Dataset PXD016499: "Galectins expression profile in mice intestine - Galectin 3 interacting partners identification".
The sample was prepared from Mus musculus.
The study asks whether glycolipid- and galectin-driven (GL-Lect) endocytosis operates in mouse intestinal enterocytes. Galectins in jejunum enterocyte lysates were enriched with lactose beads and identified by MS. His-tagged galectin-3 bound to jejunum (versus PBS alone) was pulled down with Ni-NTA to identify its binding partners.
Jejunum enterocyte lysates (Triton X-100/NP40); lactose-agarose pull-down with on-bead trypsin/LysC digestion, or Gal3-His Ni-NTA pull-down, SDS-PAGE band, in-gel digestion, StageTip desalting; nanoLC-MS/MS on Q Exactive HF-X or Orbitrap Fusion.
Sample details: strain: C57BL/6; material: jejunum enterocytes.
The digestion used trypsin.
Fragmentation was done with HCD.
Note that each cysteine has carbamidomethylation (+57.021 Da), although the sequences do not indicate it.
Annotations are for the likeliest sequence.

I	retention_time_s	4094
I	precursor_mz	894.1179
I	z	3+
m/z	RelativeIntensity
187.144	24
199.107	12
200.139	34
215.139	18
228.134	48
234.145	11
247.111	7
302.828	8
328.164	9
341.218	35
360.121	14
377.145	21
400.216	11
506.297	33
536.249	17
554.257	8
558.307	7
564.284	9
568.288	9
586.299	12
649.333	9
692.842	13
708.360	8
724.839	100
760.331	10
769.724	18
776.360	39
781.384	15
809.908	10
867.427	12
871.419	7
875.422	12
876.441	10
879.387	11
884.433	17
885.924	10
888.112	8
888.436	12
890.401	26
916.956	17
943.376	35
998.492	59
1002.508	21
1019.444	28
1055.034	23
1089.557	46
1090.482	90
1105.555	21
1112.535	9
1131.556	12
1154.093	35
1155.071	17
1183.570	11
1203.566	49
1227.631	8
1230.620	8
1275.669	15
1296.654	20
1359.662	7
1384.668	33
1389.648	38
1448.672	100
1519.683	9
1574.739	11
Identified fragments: 234.145 y2 +SK | 809.908 y13(2+) | 867.427 y14(2+) +D | 916.956 y15(2+) +V | 998.492 y16(2+) +Y | 1055.034 y17(2+) +I | 1105.555 y18(2+) +T | 1154.093 y19(2+) +P | 769.724 y19(3+) | 1227.631 y20(2+) +F | 215.139 y4-17(2+) | 554.257 b5-18 | 1131.556 b10-18 | 199.107 a2 | 888.112 prec-18(3+) | 888.436 prec-17(3+)
Rank 1: EPFPTIYVDSQKENERWDVISK - 90%
Bonds covered: 9 of 21; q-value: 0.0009; Source protein: Asparagine--tRNA ligase, cytoplasmic (Nars1, Q8BP47); Position in protein: 50-71; Precursor neutral mass: 2679.332 Da; Residues the ladder does not order: E1-P2, S10-I20, S21-K22
Probable second peptide in the scan: TLGQWIAENPDCLGSK/2 at m/z 894.94, with 400.216 b4 | 564.284 y5 | 586.299 b5 | 776.360 y7 | 890.401 y8 | 1019.444 y9 | 1090.482 y10 | 1203.566 y11 | 1389.648 y12